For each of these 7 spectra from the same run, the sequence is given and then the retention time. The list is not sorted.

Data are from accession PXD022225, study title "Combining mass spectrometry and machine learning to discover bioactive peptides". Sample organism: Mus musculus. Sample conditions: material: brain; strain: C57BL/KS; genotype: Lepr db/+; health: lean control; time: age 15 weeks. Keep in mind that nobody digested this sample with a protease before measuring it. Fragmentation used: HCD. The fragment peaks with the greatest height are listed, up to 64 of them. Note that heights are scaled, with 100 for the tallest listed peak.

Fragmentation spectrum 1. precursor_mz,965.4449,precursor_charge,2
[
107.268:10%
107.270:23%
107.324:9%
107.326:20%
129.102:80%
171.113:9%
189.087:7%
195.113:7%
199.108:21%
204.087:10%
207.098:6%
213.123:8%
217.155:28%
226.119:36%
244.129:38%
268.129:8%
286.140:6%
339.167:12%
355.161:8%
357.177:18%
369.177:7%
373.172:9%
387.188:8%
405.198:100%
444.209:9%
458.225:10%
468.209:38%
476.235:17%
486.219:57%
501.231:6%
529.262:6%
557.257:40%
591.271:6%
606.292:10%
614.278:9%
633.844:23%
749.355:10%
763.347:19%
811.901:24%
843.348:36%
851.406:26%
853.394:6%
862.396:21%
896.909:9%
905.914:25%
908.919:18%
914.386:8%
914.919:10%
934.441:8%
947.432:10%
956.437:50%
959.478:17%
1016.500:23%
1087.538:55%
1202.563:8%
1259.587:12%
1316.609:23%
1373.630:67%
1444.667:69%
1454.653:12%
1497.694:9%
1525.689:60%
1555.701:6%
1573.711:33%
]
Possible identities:
* [Acetyl]-ADKEAGGGDAGPRETAPTST	99%
Assignments: int PT-CO 171.113; y2-H2O 189.087; int PT 199.108; y2 207.098; int AGP 226.119; int DK 244.129; int PTS-H2O 268.129; int PTS 286.140; b3-H2O 339.167; int DKE-H2O 355.161; b3 357.177; int DKE 373.172; y4-H2O 387.188; y4 405.198; int DKEA 444.209; y5-H2O 458.225; b4-H2O 468.209; y5 476.235; b4 486.219; a5 529.262; b5 557.257; b6 614.278; b16++ 763.347; b9 843.348; y18++ 851.406; b18-H2O++ 853.394; b18++ 862.396; b19-H2O++ 896.909; b19++ 905.914; y19++ 908.919; b10 914.386; parent-H2O++ 956.437; y9 959.478; y10 1016.500; y11 1087.538; y12 1202.563; y13 1259.587; y14 1316.609; y15 1373.630; y16 1444.667; b15 1454.653; a16 1497.694; b16 1525.689; y17-H2O 1555.701; y17 1573.711
RT (min): 20.8

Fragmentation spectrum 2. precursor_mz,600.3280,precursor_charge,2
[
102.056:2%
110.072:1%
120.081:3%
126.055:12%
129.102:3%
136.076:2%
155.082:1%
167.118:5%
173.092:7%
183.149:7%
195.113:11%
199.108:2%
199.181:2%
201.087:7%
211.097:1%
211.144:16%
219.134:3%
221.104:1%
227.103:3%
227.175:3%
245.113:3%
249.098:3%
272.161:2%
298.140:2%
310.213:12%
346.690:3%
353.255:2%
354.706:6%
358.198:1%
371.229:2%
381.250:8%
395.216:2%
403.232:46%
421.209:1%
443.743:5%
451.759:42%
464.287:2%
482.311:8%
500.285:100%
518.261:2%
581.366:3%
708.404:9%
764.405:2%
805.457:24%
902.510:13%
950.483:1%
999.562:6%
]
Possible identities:
* AEPPPPEPPRI	99%
Assignments: imm(E) 102.056; int PP-CO 167.118; a2 173.092; int PP 195.113; int EP-CO 199.108; b2 201.087; int EP 227.103; b3 298.140; y6++ 354.706; y7++ 403.232; int EPPP 421.209; y8++ 451.759; y4 482.311; y9++ 500.285; int PPPPE 518.261; y6 708.404; y7 805.457; y8 902.510; y9 999.562
RT (min): 40.5

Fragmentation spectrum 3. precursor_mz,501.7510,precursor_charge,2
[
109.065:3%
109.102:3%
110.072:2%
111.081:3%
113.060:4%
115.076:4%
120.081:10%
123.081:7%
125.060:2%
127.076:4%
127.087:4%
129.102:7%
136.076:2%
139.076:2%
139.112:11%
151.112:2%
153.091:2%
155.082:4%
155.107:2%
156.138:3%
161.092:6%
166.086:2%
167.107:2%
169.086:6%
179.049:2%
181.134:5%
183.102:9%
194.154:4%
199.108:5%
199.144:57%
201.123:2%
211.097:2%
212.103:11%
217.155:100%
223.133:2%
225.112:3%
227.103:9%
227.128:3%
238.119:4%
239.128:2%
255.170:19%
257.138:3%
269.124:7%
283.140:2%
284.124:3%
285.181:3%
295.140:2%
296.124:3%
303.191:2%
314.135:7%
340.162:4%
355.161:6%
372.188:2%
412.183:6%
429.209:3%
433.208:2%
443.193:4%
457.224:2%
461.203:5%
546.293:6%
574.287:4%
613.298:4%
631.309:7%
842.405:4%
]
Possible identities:
* PESFLGPNAA	99%
Assignments: imm(F) 120.081; y2 161.092; a2 199.108; b2 227.103; b3-H2O 296.124; b3 314.135; y4-NH3 355.161; y4 372.188; y5-NH3 412.183; y5 429.209; a4 433.208; b4-H2O 443.193; b4 461.203; a5 546.293; b5 574.287; b6-H2O 613.298; b6 631.309; b8 842.405
RT (min): 50.4

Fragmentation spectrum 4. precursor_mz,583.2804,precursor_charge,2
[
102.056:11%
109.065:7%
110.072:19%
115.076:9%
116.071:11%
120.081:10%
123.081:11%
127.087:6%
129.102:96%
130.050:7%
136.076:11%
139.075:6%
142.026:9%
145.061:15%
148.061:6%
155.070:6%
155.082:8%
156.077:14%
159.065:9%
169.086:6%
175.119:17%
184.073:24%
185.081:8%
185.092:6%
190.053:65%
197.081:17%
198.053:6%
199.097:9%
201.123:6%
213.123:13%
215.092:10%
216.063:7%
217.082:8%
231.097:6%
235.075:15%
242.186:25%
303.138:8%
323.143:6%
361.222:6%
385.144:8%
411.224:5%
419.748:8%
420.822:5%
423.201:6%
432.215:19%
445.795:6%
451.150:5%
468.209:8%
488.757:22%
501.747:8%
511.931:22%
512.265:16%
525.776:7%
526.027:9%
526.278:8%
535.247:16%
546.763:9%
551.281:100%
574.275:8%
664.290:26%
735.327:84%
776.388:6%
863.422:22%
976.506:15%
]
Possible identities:
* [Acetyl]-M[Oxidation]LKAESSGER	99%
Assignments: imm(E) 102.056; y1 175.119; b1 190.053; b2 303.138; y8++ 432.215; y9++ 488.757; y5 535.247; parent-CH4SO++ 551.281; parent-H2O++ 574.275; y6 664.290; y7 735.327; y8 863.422; y9 976.506
RT (min): 14.0

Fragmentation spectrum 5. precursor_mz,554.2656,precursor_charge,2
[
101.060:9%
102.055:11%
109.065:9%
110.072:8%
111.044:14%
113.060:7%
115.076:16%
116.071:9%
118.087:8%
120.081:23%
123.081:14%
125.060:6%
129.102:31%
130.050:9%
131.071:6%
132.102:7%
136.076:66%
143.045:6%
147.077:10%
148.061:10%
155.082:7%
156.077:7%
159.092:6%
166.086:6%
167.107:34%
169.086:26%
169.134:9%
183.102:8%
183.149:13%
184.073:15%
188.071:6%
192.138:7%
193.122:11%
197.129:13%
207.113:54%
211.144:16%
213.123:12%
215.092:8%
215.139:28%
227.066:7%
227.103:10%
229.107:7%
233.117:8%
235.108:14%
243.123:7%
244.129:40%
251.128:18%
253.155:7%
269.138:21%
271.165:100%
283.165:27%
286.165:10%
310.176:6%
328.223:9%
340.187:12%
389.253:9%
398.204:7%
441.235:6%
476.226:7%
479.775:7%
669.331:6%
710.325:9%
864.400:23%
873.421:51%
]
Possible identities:
* AYGFRDPGPQ	99%
Assignments: imm(F) 120.081; y1-NH3 130.050; imm(Y) 136.076; y1 147.077; a2 207.113; y2-NH3 227.103; b2 235.108; y2 244.129; y4 398.204; int GFRD 476.226; y6 669.331; b6 710.325; b8 864.400; y8 873.421
RT (min): 34.3

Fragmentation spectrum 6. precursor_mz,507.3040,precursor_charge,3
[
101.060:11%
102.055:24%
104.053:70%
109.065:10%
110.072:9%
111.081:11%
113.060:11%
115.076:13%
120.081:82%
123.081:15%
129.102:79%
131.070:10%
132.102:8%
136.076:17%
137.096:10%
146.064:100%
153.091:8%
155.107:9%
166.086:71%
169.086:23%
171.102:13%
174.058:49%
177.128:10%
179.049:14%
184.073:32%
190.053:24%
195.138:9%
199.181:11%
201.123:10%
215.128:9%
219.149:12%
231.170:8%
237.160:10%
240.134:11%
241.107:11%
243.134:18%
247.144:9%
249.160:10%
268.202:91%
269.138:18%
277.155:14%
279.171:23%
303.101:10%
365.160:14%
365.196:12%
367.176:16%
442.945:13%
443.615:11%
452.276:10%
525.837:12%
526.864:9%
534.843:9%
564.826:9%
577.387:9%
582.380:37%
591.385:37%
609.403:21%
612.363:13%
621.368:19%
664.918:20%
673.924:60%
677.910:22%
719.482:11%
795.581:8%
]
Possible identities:
* [Acetyl]-MEEKLKKAKIIF	99%
Assignments: imm(E) 102.055; imm(M) 104.053; imm(F) 120.081; a1 146.064; y1 166.086; b1 174.058; y2 279.171; b2 303.101; b9++ 564.826; y5 591.385; y10++ 609.403; b10-H2O++ 612.363; b10++ 621.368; y11-H2O++ 664.918; y11++ 673.924; b11++ 677.910; y6 719.482
RT (min): 59.6

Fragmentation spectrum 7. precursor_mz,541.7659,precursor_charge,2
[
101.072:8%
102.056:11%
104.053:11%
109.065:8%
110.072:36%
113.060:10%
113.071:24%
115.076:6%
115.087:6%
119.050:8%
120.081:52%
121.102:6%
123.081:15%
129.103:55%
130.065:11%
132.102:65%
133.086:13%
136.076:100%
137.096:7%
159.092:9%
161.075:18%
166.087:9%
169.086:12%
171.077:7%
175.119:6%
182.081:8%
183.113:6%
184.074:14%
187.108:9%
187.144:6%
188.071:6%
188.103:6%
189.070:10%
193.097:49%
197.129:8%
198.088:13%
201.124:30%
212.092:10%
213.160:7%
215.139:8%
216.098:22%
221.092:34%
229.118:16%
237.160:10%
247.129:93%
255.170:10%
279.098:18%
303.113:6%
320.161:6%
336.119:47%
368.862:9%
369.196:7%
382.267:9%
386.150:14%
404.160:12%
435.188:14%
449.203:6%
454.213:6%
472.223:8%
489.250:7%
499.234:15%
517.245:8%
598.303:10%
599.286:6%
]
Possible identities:
* GMNTLVGYDL	99%
Assignments: imm(M) 104.053; y1 132.102; imm(Y) 136.076; a2 161.075; b2 189.070; y2-H2O 229.118; y2 247.129; b3 303.113; int VGY 320.161; int GYD 336.119; b4-H2O 386.150; b4 404.160; int VGYD 435.188; y4-H2O 449.203; a5 489.250; b5-H2O 499.234; b5 517.245; b6-H2O 598.303; b6-NH3 599.286
RT (min): 78.1